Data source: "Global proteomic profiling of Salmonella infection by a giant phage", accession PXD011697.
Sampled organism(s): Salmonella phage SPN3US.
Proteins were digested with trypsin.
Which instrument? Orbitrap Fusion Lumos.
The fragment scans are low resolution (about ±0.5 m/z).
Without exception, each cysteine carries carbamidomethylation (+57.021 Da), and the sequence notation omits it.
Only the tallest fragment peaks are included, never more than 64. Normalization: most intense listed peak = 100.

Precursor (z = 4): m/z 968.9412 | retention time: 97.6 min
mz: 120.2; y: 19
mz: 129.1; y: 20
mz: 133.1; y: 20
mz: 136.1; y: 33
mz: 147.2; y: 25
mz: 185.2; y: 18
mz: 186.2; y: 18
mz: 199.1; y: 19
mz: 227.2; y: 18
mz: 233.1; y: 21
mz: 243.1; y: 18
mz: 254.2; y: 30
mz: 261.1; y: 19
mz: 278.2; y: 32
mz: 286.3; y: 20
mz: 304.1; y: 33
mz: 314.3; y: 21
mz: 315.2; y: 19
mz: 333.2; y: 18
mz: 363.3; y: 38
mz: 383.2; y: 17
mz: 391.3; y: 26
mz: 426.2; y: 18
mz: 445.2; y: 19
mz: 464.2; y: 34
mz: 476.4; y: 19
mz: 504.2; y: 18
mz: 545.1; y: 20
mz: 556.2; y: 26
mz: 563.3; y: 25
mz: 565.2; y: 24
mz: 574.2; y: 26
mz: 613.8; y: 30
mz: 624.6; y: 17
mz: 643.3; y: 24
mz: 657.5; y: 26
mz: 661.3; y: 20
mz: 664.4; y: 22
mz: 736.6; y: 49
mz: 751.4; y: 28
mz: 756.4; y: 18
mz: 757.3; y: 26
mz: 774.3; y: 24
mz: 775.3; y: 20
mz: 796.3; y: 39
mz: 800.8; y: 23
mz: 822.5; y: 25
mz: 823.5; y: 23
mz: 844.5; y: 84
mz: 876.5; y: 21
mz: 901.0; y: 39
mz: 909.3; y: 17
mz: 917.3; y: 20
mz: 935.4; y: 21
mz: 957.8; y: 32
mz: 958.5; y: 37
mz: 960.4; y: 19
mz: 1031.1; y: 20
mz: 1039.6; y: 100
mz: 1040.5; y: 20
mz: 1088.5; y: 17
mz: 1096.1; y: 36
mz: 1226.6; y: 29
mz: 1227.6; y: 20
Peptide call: EMANQSICATCMGDLIYNLSEGTSPGHLASTSISEK
Confidence in the match: secure, 99%
Lower-ranked matches: none
PTMs: only the fixed ones; Chemical formula: C159H258N44O60S4; Theoretical neutral mass: 3871.7373 Da; Precursor error: -0.4 ppm; Bonds covered: 20 of 35; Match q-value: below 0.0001; Protein match: Putative DNA-directed RNA polymerase beta' subunit (SPN3US_0035, G5DEC8); Taxon: Salmonella phage; Measured neutral mass: 3871.736 Da; Stretches of unproven order: E1-M2, A3-Q5, C8-L15, S20-E21, G22-T23, P25-H27, S34-E35
Peak annotations: 129.1 [y(1)-H2O]; 136.1 [immonium Y]; 147.2 [y(1)]; 233.1 [a(2)]; 243.1 [b(2)-H2O]; 261.1 [b(2)]; 304.1 [a(3)]; 314.3 [b(3)-H2O]; 363.3 [y(3)]; 476.4 [y(4)]; 563.3 [y(5)]; 574.2 [b(5)]; 643.3 [b(6)-H2O]; 657.5 [y(13)^2]; 661.3 [b(6)]; 664.4 [y(6)]; 736.6 [y(15)^2]; 751.4 [y(7)]; 756.4 [b(7)-H2O]; 757.3 [b(7)-NH3]; 774.3 [b(7)]; 822.5 [y(8)]; 844.5 [y(17)^2]; 901.0 [y(18)^2]; 935.4 [y(9)]; 957.8 [y(19)^2]; 1039.6 [y(20)^2]; 1088.5 [b(10)-H2O]; 1096.1 [y(21)^2]; 1226.6 [y(12)]; 1227.6 [y(12) iso1]